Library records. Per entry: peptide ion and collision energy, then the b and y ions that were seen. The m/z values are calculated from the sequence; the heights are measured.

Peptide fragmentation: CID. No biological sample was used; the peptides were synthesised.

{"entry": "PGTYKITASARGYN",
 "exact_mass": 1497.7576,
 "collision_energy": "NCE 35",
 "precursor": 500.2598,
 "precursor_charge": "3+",
 "mass_to_charge": [701.360, 667.316, 672.849, 738.353, 683.859, 839.401, 547.287, 330.689, 580.284, 419.193, 622.325, 416.732, 420.204, 369.680, 381.213, 573.817, 660.372, 256.129, 334.162, 476.746, 540.793, 460.248, 509.247, 602.328, 952.485, 155.081, 353.146, 761.419, 832.456, 274.147, 296.124],
 "RelativeIntensity": [100, 55, 39, 39, 38, 31, 21, 18, 18, 14, 14, 11, 10, 9, 9, 9, 9, 6, 6, 6, 6, 5, 5, 5, 5, 4, 2, 2, 2, 1, 1],
 "ann": ["y13++", "y6", "y12++", "y7", "b13++", "y8", "b5", "b6++", "y5", "b4", "y11++", "b8++", "y8++", "y7++", "b7++", "b11++", "b6", "b3", "y6++", "y9++", "y10++", "b9++", "y4", "b12++", "y9", "b2", "y3", "b7", "b8", "b5++", "y2"]}

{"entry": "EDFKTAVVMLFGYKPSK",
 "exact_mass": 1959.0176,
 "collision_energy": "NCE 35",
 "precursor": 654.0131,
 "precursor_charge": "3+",
 "mass_to_charge": [826.446, 679.377, 720.900, 622.356, 858.481, 413.727, 890.462, 634.857, 331.198, 470.269, 1021.502, 939.530, 535.789, 621.288, 784.947, 907.463, 585.323, 641.331, 511.255, 791.393, 915.995, 567.797, 670.376, 459.293, 692.325, 340.192, 1134.586, 392.145, 520.240, 1070.570, 245.077, 815.421, 311.682, 346.666, 445.735, 751.373, 863.947, 234.145, 1338.676, 1281.655],
 "RelativeIntensity": [100, 87, 56, 49, 35, 34, 31, 29, 25, 25, 25, 23, 22, 19, 19, 19, 16, 16, 15, 15, 15, 13, 13, 12, 11, 10, 10, 9, 9, 9, 7, 7, 4, 4, 4, 4, 4, 3, 2, 1],
 "ann": ["y7", "y6", "y13++", "y5", "y15++", "y7++", "b8", "y11++", "y3", "y8++", "b9", "y8", "y9++", "b5", "y14++", "b16++", "y10++", "b11++", "b9++", "b7", "y16++", "b10++", "y12++", "y4", "b6", "y6++", "b10", "b3", "b4", "y9", "b2", "b14++", "y5++", "b6++", "b8++", "b13++", "b15++", "y2", "b12", "b11"]}

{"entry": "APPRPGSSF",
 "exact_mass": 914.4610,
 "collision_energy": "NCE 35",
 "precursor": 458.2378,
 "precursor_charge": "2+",
 "mass_to_charge": [747.378, 422.251, 169.097, 494.225, 374.193, 375.698, 166.086, 253.118, 650.326, 663.357, 750.389],
 "RelativeIntensity": [100, 40, 18, 12, 10, 7, 2, 2, 2, 2, 2],
 "ann": ["y7", "b4", "b2", "y5", "y7++", "b8++", "y1", "y2", "y6", "b7", "b8"]}

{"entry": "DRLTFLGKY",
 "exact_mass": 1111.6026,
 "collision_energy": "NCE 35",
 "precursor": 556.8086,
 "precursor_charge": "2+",
 "mass_to_charge": [746.420, 803.441, 499.295, 931.536, 633.336, 367.198, 310.176, 466.272, 182.081, 486.267, 480.282, 272.135, 627.350, 728.398, 385.219, 841.482, 421.245],
 "RelativeIntensity": [100, 91, 52, 28, 20, 15, 12, 11, 10, 10, 6, 4, 4, 4, 3, 3, 1],
 "ann": ["b6", "b7", "y8++", "b8", "b5", "y3", "y2", "b8++", "y1", "b4", "y4", "b2", "y5", "y6", "b3", "y7", "y7++"]}

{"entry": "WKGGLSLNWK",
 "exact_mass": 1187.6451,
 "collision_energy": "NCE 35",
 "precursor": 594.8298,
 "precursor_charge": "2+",
 "mass_to_charge": [874.478, 501.790, 647.351, 315.182, 542.309, 817.457, 333.192, 856.468, 1042.547, 447.235, 560.319, 760.435, 521.777, 742.425, 1002.573, 271.658, 372.203, 629.341],
 "RelativeIntensity": [100, 16, 10, 9, 9, 7, 5, 5, 4, 3, 3, 3, 2, 2, 2, 1, 1, 1],
 "ann": ["y8", "y9++", "y5", "b2", "b5", "y7", "y2", "b8", "b9", "y3", "y4", "y6", "b9++", "b7", "y9", "b5++", "b3", "b6"]}

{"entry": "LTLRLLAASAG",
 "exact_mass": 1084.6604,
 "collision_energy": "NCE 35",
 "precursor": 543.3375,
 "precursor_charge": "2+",
 "mass_to_charge": [852.567, 710.492, 505.821, 470.303, 781.529, 376.183, 939.599, 234.108, 305.146, 426.787, 489.267, 486.795, 484.324, 871.536, 597.408, 391.268, 436.272, 602.351, 758.452, 972.584, 215.139, 299.208, 355.750],
 "RelativeIntensity": [100, 78, 76, 62, 60, 35, 33, 24, 24, 11, 11, 9, 7, 7, 5, 4, 4, 4, 4, 4, 2, 2, 2],
 "ann": ["b8", "b6", "b10++", "b9++", "b7", "y5", "b9", "y3", "y4", "b8++", "y6", "y10++", "b4", "y9", "b5", "b7++", "y9++", "y7", "y8", "y10", "b2", "b5++", "b6++"]}

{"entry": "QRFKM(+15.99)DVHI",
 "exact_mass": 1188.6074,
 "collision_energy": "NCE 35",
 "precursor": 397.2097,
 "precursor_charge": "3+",
 "mass_to_charge": [529.764, 354.187, 368.229, 411.700, 379.697, 132.102, 560.330, 269.161, 315.649, 453.231, 483.256, 630.292, 461.234, 285.167, 432.235],
 "RelativeIntensity": [100, 47, 44, 31, 20, 13, 11, 9, 9, 9, 9, 7, 4, 2, 2],
 "ann": ["b8++", "b5++", "y3", "b6++", "y6++", "y1", "b4", "y2", "y5++", "y7++", "y4", "y5", "b7++", "b2", "b3"]}

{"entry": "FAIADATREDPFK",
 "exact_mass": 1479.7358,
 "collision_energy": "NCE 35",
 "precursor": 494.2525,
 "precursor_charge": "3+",
 "mass_to_charge": [631.822, 575.280, 219.113, 667.341, 667.822, 391.234, 545.762, 482.248, 539.762, 332.197, 403.234, 488.248, 446.730, 518.261],
 "RelativeIntensity": [100, 38, 22, 19, 17, 14, 11, 7, 7, 4, 2, 2, 1, 1],
 "ann": ["y11++", "y10++", "b2", "y12++", "b12++", "y3", "b10++", "y8++", "y9++", "b3", "b4", "b9++", "y7++", "b5"]}

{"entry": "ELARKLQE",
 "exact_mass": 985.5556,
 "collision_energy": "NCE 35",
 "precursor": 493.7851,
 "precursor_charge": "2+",
 "mass_to_charge": [429.264, 420.259, 711.451, 744.436, 259.153, 389.203, 372.722, 598.367, 276.119, 470.272, 517.298, 673.399],
 "RelativeIntensity": [100, 44, 33, 28, 22, 22, 17, 17, 11, 11, 6, 6],
 "ann": ["y7++", "b7++", "b6", "y6", "y4++", "y3", "y6++", "b5", "y2", "b4", "y4", "y5"]}

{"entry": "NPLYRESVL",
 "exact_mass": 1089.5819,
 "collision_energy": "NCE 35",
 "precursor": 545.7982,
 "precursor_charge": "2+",
 "mass_to_charge": [480.251, 766.409, 488.250, 430.717, 603.346, 440.250, 860.426, 959.495, 325.187, 879.493, 231.170, 212.103, 644.352, 773.394, 387.201, 447.245, 302.177, 318.202, 383.708],
 "RelativeIntensity": [100, 47, 39, 18, 18, 17, 17, 17, 16, 12, 9, 7, 5, 4, 2, 2, 1, 1, 1],
 "ann": ["b8++", "y6", "b4", "b7++", "y5", "y7++", "b7", "b8", "b3", "y7", "y2", "b2", "b5", "b6", "b6++", "y4", "y5++", "y3", "y6++"]}

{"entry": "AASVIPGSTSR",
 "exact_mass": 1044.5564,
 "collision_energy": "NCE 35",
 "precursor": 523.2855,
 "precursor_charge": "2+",
 "mass_to_charge": [604.305, 442.266, 717.389, 329.182, 452.248, 903.489, 816.457, 302.656, 359.198, 507.252, 539.319, 230.114, 450.231],
 "RelativeIntensity": [100, 56, 23, 10, 10, 4, 3, 2, 2, 2, 2, 1, 1],
 "ann": ["y6", "b5", "y7", "b4", "y9++", "y9", "y8", "y6++", "y7++", "y5", "b6", "b3", "y4"]}